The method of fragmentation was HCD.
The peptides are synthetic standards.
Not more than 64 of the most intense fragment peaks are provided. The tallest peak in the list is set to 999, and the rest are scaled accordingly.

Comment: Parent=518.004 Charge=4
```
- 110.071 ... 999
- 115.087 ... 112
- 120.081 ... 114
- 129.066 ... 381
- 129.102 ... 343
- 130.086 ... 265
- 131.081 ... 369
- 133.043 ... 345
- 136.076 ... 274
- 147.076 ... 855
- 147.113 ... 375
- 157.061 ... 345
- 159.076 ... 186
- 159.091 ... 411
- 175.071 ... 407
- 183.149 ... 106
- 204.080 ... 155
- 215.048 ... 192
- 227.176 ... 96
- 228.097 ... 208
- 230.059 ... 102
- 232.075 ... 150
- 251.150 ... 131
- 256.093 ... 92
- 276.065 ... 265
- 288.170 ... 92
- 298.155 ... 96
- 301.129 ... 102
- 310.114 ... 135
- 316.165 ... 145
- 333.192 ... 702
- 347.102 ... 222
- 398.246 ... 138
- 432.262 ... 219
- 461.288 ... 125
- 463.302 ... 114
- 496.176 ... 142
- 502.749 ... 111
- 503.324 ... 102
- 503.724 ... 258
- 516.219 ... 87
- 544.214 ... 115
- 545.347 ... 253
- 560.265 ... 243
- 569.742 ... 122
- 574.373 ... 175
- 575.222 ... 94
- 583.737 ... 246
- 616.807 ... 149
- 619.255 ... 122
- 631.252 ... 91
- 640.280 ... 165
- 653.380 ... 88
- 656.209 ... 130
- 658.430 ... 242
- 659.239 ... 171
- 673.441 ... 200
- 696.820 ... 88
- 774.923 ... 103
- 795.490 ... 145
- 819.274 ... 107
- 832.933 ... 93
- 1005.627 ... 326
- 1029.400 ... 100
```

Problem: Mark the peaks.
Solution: 110.07 imm H, 129.07 internal AG, 129.10 y1-H2O, 130.09 y1-NH3, 131.08 internal SA-CO, 133.04 imm C(cam), 136.08 imm Y, 147.08 a2, 147.11 y1, 157.06 b2-H2O, 159.08 internal SA, 159.09 imm W, 175.07 b2, 204.08 internal AC(+57.02)-CO, 227.18 internal LL, 228.10 b3-H2O, 232.08 internal AC(+57.02), 251.15 internal LH, 276.07 internal C(+57.02)D, 301.13 internal HY, 310.11 internal GDH, 316.17 y2-NH3, 333.19 y2, 347.10 internal AC(+57.02)D, 398.25 y6++, 432.26 y3, 461.29 internal PLHL, 463.30 internal HLLV, 503.32 y8++, 545.35 y4, 574.37 internal PLHLL, 653.38 y10++, 658.43 y5, 673.44 internal PLHLLV, 774.92 y13++, 795.49 y6, 1005.63 y8

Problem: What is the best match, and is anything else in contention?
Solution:
1. SSAC(+57.02)DAGDHYPLHLLVWK (99%)